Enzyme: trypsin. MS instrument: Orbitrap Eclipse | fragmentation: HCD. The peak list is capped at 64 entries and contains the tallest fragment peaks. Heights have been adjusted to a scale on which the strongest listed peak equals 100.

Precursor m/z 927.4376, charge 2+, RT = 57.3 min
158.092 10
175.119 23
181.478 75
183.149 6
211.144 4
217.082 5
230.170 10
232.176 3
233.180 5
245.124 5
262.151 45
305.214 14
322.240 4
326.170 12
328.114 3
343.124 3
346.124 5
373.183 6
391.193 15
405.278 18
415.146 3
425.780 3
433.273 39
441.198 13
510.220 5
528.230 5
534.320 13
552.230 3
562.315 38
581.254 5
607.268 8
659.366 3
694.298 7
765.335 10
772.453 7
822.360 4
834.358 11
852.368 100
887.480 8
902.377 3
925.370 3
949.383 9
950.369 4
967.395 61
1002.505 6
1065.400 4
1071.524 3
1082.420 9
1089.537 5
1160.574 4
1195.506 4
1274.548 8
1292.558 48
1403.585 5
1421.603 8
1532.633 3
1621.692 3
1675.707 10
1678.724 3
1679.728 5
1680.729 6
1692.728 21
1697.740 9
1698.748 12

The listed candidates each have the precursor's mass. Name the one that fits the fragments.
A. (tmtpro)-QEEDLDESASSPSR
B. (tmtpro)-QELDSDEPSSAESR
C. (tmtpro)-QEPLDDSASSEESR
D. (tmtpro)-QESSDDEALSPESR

C = (tmtpro)-QEPLDDSASSEESR. How many b and y ions match? 7 for A, 8 for B, 20 for C and 8 for D.

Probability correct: 0.99
Matched peaks: y1-NH3 (158.09); y1 (175.12); internal PL-CO (183.15); internal PL (211.14); internal SE (217.08); y2-NH3 (245.12); y2 (262.15); tag ion (305.21); internal PLD (326.17); internal SEE-H2O (328.11); internal SEE (346.12); y3-H2O (373.18); y3 (391.19); a1 (405.28); b1 (433.27); internal PLDD (441.20); internal PLDDS (528.23); a2 (534.32); b2 (562.32); y5 (607.27); b3 (659.37); y6 (694.30); y7 (765.34); b4 (772.45); y8-H2O (834.36); y8 (852.37); b5 (887.48); y9-H2O (949.38); y9-NH3 (950.37); y9 (967.40); b6 (1002.51); y10-NH3 (1065.40); b7-H2O (1071.52); y10 (1082.42); b7 (1089.54); b8 (1160.57); y11 (1195.51); y12-H2O (1274.55); y12 (1292.56); y13-H2O (1403.59); y13 (1421.60)